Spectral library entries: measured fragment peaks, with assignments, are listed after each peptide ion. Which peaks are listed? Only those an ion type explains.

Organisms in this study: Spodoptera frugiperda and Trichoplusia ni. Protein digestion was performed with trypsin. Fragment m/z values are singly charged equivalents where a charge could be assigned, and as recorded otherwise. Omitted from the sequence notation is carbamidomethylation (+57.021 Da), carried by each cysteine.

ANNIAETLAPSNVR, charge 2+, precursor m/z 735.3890
112.087;2 [immonium R-17]
158.092;3 [a2]
169.061;6 [b2-17]
175.119;22 [y1]
185.128;2 [internal-IA]
186.087;52 [b2]
197.128;3 [internal-TL-18]
200.139;14 [internal-NI-28]
215.139;3 [internal-TL]
228.134;7 [internal-NI]
229.094;9 [internal-NN]
272.136;9 [a3]
283.103;10 [b3-17]
299.136;4 [internal-PSN]
300.131;54 [b3]
342.178;4 [internal-NNI]
385.219;12 [a4]
396.188;5 [b4-17]
398.203;5 [internal-PSNV]
413.215;12 [b4]
467.225;3 [b5-17]
475.261;2 [y4]
484.253;3 [b5]
554.305;2 [y5-18]
555.289;14 [y5-17]
572.315;58 [y5]
626.327;4 [y6-17]
643.353;50 [y6]
756.436;26 [y7]
857.485;41 [y8]
968.523;6 [y9-18]
986.527;43 [y9]
1039.556;8 [y10-18]
1057.564;100 [y10]
1170.650;9 [y11]
Probability correct: 99%

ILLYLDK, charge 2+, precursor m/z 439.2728
129.102;64 [y1-18]
130.086;37 [y1-17]
136.076;56 [immonium Y]
147.113;67 [y1]
199.180;100 [a2]
227.175;47 [b2]
244.128;8 [y2-18]
262.141;51 [y2]
375.223;42 [y3]
538.287;29 [y4]
651.370;39 [y5]
713.430;7 [b6-18]
764.458;20 [y6]
Probability correct: 85%
Could also be: LIIYLDK - 15%

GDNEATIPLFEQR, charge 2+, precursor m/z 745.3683
120.081;3 [immonium F]
145.061;1 [a2]
158.092;2 [y1-17]
173.056;4 [b2]
173.092;1 [internal-AT]
175.119;14 [y1]
183.149;3 [internal-IP-28]
187.144;2 [internal-TI-28]
197.129;1 [internal-TI-18]
201.087;1 [internal-EA]
211.144;5 [internal-IP]
215.139;2 [internal-TI]
216.098;3 [internal-NE-28]
226.082;6 [internal-NE-18]
230.077;3 [internal-DN]
244.093;14 [internal-NE]
269.088;3 [b3-18]
286.150;4 [y2-17]
287.099;5 [b3]
297.119;3 [internal-NEA-18]
303.178;19 [y2]
315.130;7 [internal-NEA]
358.212;3 [internal-PLF]
359.120;2 [internal-DNE]
388.146;2 [a4]
399.112;3 [b4-17]
416.138;5 [b4]
432.219;4 [y3]
470.153;3 [b5-17]
487.179;2 [b5]
487.255;4 [internal-PLFE]
562.261;2 [y4-17]
570.216;3 [b6-18]
571.201;3 [b6-17]
579.288;5 [y4]
588.223;2 [b6]
615.314;2 [internal-PLFEQ]
683.293;3 [b7-18]
692.368;4 [y5]
771.417;1 [y6-18]
772.399;8 [y6-17]
789.425;100 [y6]
885.487;1 [y7-17]
894.417;2 [b9-17]
902.509;15 [y7]
1003.557;26 [y8]
1056.585;2 [y9-18]
1074.594;17 [y9]
1203.636;3 [y10]
Probability correct: 99%

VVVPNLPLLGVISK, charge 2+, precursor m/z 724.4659
129.102;14 [y1-18]
130.086;8 [y1-17]
147.113;17 [y1]
169.133;3 [internal-VP-28]
171.112;2 [internal-LG]
171.149;54 [a2]
173.128;5 [internal-IS-28]
183.113;3 [internal-IS-18]
183.149;4 [internal-LP-28]
184.107;4 [internal-PN-28]
197.128;4 [internal-VP]
199.144;100 [b2]
201.123;5 [internal-IS]
211.144;5 [internal-LP]
212.103;70 [internal-PN]
216.135;3 [y2-18]
228.134;2 [internal-NL]
234.145;11 [y2]
298.213;5 [b3]
311.171;4 [internal-VPN]
324.227;6 [internal-LPL]
325.187;33 [internal-PNL]
347.227;7 [y3]
381.249;8 [internal-PLLG]
383.266;2 [internal-LLGV]
422.240;2 [internal-PNLP]
424.254;4 [internal-VPNL]
446.297;2 [y4]
480.319;17 [internal-PLLGV]
503.320;15 [y5]
535.323;6 [internal-PNLPL]
593.402;10 [internal-PLLGVI]
616.403;11 [y6]
648.409;6 [internal-PNLPLL]
729.489;6 [y7]
826.539;78 [y8]
939.621;14 [y9]
1053.667;7 [y10]
1133.701;3 [y11-17]
1150.719;44 [y11]
1249.789;3 [y12]
Probability correct: 99%

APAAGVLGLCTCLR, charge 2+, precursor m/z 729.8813
112.087;1 [immonium R-17]
115.087;7 [internal-AA-28]
129.066;1 [internal-AG]
129.102;6 [internal-GV-28]
133.043;3 [immonium C(cam)]
141.102;53 [a2]
143.081;2 [internal-AA]
157.097;1 [internal-GV]
158.092;2 [y1-17]
169.097;76 [b2]
171.113;1 [internal-LG]
175.119;20 [y1]
200.102;4 [internal-AAG]
212.139;3 [a3]
222.123;10 [b3-18]
228.134;8 [internal-AGV]
240.134;71 [b3]
271.176;7 [y2-17]
283.176;13 [a4]
288.202;3 [y2]
297.155;31 [internal-PAAG]
299.171;7 [internal-AAGV]
311.171;16 [b4]
340.197;9 [a5]
341.219;3 [internal-AGVL]
368.192;17 [b5]
396.224;25 [internal-PAAGV]
422.117;2 [internal-CTC]
431.205;3 [y3-17]
439.266;28 [a6]
448.233;3 [y3]
449.251;3 [b6-18]
467.261;17 [b6]
509.307;7 [internal-PAAGVL]
532.255;2 [y4-17]
549.280;8 [y4]
552.350;4 [a7]
580.346;3 [b7]
637.364;1 [b8]
692.282;3 [y5-17]
694.367;2 [y13^2+]
709.309;18 [y5]
822.393;14 [y6]
862.389;4 [y7-17]
879.414;97 [y7]
975.473;4 [y8-17]
992.498;100 [y8]
1091.567;21 [y9]
1131.570;2 [y10-17]
1148.589;64 [y10]
1219.626;41 [y11]
1290.662;35 [y12]
1387.719;1 [y13]
1388.711;2 [y13 13C]
1458.748;2 [parent]
Probability correct: 99%

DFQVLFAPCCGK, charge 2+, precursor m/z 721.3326
120.081;30 [immonium F]
129.102;6 [y1-18]
130.086;5 [y1-17]
133.043;4 [immonium C(cam)]
141.102;2 [internal-AP-28]
147.113;5 [y1]
169.097;2 [internal-AP]
185.165;5 [internal-VL-28]
191.117;2 [internal-FA-28]
200.139;9 [internal-QV-28]
204.134;5 [y2]
213.159;4 [internal-VL]
219.113;1 [internal-FA]
228.134;7 [internal-QV]
230.096;4 [internal-PC-28]
233.164;6 [internal-LF-28]
235.107;51 [a2]
245.094;2 [b2-18]
258.089;14 [internal-PC]
261.159;5 [internal-LF]
263.102;34 [b2]
276.134;11 [internal-FQ]
321.067;2 [internal-CC]
329.128;3 [internal-APC]
341.217;2 [internal-QVL]
346.154;4 [y3-18]
364.163;37 [y3]
373.149;5 [b3-18]
391.161;50 [b3]
418.118;12 [internal-PCC]
462.235;2 [a4]
475.141;4 [internal-PCCG]
489.157;2 [internal-APCC]
490.228;15 [b4]
507.170;2 [y4-17]
524.193;15 [y4]
603.313;2 [b5]
621.245;100 [y5]
692.283;10 [y6]
839.351;5 [y7]
952.435;3 [y8]
Probability correct: 99%